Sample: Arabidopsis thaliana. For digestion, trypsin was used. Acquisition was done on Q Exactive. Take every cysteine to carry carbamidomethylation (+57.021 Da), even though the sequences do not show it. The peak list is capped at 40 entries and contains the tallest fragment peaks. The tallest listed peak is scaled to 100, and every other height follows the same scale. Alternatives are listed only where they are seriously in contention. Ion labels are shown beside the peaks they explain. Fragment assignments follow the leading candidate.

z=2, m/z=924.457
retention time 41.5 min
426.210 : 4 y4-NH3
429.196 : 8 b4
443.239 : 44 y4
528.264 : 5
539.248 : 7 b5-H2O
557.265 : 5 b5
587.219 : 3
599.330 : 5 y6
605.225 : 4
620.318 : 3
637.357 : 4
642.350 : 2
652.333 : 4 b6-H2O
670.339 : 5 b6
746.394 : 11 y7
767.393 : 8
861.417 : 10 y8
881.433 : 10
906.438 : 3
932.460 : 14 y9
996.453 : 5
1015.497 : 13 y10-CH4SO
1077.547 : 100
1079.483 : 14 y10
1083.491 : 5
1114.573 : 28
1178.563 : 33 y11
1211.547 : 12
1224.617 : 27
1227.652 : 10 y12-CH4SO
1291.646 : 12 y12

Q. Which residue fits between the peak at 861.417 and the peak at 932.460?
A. The distance between the peaks is 71.043, which fits the residue mass of alanine (A), 71.037.

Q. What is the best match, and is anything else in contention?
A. EAIDQIVM[Oxidation]ADFGVPGNR
Estimated confidence: high, 99%

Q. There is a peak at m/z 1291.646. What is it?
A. The peak at m/z 1291.646 is y12: the last 12 residues (IVMADFGVPGNR), charge 1+.